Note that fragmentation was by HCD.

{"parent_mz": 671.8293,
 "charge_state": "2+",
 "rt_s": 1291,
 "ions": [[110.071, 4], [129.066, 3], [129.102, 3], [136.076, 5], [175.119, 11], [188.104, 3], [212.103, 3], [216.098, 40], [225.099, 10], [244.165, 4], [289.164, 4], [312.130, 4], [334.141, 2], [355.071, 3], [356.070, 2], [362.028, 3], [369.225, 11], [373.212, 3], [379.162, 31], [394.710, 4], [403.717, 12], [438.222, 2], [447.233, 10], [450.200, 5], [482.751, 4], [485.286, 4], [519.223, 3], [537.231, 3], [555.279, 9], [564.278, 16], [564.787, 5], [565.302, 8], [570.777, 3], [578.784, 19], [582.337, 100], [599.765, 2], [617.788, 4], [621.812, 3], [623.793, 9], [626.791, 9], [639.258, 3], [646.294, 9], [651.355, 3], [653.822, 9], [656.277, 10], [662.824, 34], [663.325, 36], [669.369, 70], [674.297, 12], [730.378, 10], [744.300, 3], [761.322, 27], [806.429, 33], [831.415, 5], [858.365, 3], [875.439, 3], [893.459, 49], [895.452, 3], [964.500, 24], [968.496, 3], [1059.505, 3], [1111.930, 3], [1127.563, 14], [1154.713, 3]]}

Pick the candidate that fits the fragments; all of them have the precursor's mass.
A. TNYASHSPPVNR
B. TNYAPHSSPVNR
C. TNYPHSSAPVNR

Best fit: A

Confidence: secure
Fragment assignments:
  110.071 immonium H
  136.076 immonium Y
  175.119 y1
  188.104 a2
  216.098 b2
  225.099 int(SH)
  289.164 y2
  312.130 int(SHS)
  379.162 b3
  394.710 y7-H2O^2+
  403.717 y7^2+
  447.233 y8^2+
  450.200 b4
  482.751 y9^2+
  485.286 y4
  519.223 b5-H2O
  537.231 b5
  555.279 y10-H2O^2+
  564.278 y10^2+
  582.337 y5
  646.294 a6
  651.355 y6-H2O
  656.277 b6-H2O
  662.824 precursor-H2O^2+
  663.325 precursor-H2O^2+ iso1
  669.369 y6
  674.297 b6
  744.300 b7-NH3
  761.322 b7
  806.429 y7
  893.459 y8
  964.500 y9
  1127.563 y10